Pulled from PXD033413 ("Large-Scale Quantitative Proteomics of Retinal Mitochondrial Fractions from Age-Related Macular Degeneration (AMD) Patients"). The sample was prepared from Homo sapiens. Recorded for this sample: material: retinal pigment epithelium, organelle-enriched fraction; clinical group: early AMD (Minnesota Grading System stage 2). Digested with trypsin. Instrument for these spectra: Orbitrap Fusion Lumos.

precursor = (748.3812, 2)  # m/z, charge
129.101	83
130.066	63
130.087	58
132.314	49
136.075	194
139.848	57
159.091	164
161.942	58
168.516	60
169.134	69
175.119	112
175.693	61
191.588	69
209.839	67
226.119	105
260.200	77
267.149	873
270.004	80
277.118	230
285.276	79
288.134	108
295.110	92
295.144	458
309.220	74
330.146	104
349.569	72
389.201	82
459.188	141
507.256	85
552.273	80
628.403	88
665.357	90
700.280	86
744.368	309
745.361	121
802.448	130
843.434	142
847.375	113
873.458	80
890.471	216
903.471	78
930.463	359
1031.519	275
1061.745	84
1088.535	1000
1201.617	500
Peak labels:
| m/z | ion |
|---|---|
| 175.119 | y1 |
| 744.368 | y6 |
| 843.434 | y7 |
| 930.463 | y8 |
| 1031.519 | y9 |
| 1088.535 | y10 |
| 1201.617 | y11 |
| 295.144 | b2 |
| 507.256 | y9-18^2 |
| 267.149 | a2 |
Sequence: FFIGTSVSTFSFR
Reliability: 99%
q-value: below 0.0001
Protein: GDP-fucose protein O-fucosyltransferase 2 (POFUT2, Q9Y2G5)
Protein's organism: Homo sapiens
Neutral mass: 1494.748 Da
Order not fixed by the main ion series: S8-F12